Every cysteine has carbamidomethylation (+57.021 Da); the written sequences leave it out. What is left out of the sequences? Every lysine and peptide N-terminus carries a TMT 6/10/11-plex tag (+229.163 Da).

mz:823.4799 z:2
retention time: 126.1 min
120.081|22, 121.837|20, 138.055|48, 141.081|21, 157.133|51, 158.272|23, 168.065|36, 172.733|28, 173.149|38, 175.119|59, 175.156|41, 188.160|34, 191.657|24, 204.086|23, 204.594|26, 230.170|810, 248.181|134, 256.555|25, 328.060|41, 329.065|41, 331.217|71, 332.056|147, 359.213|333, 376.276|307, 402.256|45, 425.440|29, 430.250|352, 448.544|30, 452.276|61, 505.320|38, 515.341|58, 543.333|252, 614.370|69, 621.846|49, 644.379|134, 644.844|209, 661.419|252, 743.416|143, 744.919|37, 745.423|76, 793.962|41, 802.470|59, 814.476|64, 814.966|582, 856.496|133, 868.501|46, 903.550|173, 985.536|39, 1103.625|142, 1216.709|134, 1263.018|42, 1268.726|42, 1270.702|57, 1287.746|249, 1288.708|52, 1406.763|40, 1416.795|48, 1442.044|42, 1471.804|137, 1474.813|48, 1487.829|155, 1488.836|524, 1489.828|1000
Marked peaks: 230.17: tag ion, 331.22: a1, 359.21: b1, 376.28: y1, 402.26: a2, 430.25: b2, 452.28: y5 2+, 505.32: y2, 515.34: a3, 543.33: b3, 614.37: b4, 644.38: y9 2+, 661.42: y3, 743.42: b5, 814.48: p-H2O 2+, 814.97: p-NH3 2+, 856.50: b6, 903.55: y5, 985.54: b7, 1103.63: y7, 1216.71: y8, 1287.75: y9
Call: EAIAELEREK [99%]
Modifications: only the fixed ones
Chemical formula: C66[13C]8H126N16[15N]2O23
Calculated mass: 1644.9452 Da
Precursor error: +0.0 ppm
Intensity explained: 55%
Backbone bonds with an ion: 9 of 9
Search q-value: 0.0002
Precursor neutral mass: 1644.945 Da

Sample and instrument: Biological source: Homo sapiens. Conditions of this sample: material: lung tissue; clinical group: never-smoker lung adenocarcinoma without EGFR or ALK alteration; extract: tryptic peptides, high-pH reversed-phase fraction, global proteome; fraction: 24. The digesting enzyme was trypsin. Acquisition: HCD on Q Exactive.